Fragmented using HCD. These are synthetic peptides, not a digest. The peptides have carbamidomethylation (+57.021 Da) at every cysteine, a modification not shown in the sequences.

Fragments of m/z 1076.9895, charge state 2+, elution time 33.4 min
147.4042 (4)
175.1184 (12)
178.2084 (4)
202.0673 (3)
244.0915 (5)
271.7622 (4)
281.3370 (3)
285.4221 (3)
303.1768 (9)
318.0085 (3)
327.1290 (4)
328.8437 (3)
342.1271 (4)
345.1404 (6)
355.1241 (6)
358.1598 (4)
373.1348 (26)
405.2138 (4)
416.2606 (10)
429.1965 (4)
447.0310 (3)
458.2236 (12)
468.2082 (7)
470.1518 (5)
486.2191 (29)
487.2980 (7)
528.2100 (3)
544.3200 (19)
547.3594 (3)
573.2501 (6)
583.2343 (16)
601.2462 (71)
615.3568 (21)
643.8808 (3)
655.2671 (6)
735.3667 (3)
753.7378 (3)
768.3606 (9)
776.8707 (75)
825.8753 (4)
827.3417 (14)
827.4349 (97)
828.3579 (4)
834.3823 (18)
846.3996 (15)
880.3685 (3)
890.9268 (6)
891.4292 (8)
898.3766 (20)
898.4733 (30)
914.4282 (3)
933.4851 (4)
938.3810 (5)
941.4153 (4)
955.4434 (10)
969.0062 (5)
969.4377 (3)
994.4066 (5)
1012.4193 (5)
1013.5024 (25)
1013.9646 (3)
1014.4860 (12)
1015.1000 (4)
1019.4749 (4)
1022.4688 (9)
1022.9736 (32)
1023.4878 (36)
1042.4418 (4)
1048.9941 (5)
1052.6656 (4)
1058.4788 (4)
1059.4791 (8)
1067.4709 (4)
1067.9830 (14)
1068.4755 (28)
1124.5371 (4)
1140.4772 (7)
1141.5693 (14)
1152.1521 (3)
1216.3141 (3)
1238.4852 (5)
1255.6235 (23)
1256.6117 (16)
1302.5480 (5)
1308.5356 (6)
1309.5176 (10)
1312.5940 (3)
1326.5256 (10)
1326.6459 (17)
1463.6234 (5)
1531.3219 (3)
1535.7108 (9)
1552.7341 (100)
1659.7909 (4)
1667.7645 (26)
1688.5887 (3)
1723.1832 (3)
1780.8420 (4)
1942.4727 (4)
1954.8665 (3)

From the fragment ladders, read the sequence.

Converting the precursor at m/z 1076.9895 (2+) to neutral mass gives 2151.964 Da.

Beginning at water plus a proton (19.018), read the y ions from the C-terminus:
y1 175.1184: +156.1006 = R
y2 303.1768: +128.0584 = Q
y3 416.2606: +113.0838 = L/I
y4 487.2980: +71.0374 = A
y5 544.3200: +57.0220 = G
y6 615.3568: +71.0368 = A
y8 827.4349: +212.0781 = a gap consistent with D + P
y9 898.4733: +71.0384 = A
y10 1013.5024: +115.0291 = D
y ion 1326.6459: +313.1435 = a gap that this step does not resolve
y ion 1552.7341: +226.0882 = a gap consistent with E + P
y ion 1667.7645: +115.0304 = D
y ion 1780.8420: +113.0775 = L/I
From the last y ion to the whole peptide (MH+): 372.13 = a gap that this step does not resolve

b-ion ladder, read starting at the N-terminus, from a single proton (1.007):
b ion 244.0915: +243.0842 = a gap consistent with D + Q, or E + N, or G + W
b ion 373.1348: +129.0433 = E
b ion 486.2191: +113.0843 = L/I
b ion 601.2462: +115.0271 = D
b ion 827.3417: +226.0955 = a gap consistent with E + P
b ion 898.3766: +71.0349 = A
b ion 1012.4193: +114.0427 = N
b ion 1140.4772: +128.0579 = Q

The steps fix <243.0842>ELD<226.0955>ANQDA<212.0781>AGALQR, where a mass stands for residues that they leave open. I and L are not distinguished.

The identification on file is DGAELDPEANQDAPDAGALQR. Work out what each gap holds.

DGA weighs 243.086, for the gap of 243.0842.
PE weighs 226.095, for the gap of 226.0955.
PD weighs 212.080, for the gap of 212.0781.
The whole peptide comes to 2151.967 Da, against 2151.964 measured.

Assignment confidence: 0.99
Peak annotations: {"y1": 175.1184, "b3": 244.0915, "y2": 303.1768, "int DPE": 342.1271, "a4": 345.1404, "b4-H2O": 355.1241, "int ELD": 358.1598, "b4": 373.1348, "y3": 416.2606, "int AELD": 429.1965, "a5": 458.2236, "b5-H2O": 468.2082, "b5": 486.2191, "y4": 487.2980, "y5": 544.3200, "a6": 573.2501, "b6-H2O": 583.2343, "b6": 601.2462, "y6": 615.3568, "int PEANQD": 655.2671, "y15-NH3++": 768.3606, "y15++": 776.8707, "y16-NH3++": 825.8753, "b8": 827.3417, "y8": 827.4349, "y16++": 834.3823, "b9-H2O": 880.3685, "y17++": 890.9268, "y17++ isotope": 891.4292, "b9": 898.3766, "y9": 898.4733, "y18++": 955.4434, "b10-H2O": 994.4066, "b10": 1012.4193, "y10": 1013.5024, "y20++": 1019.4749, "parent-H2O++": 1067.9830, "parent-NH3++": 1068.4755, "y11-NH3": 1124.5371, "b11": 1140.4772, "b12-NH3": 1238.4852, "b13-H2O": 1308.5356, "b13-NH3": 1309.5176, "y13": 1326.6459, "y15-NH3": 1535.7108, "y15": 1552.7341, "y16": 1667.7645, "y17": 1780.8420}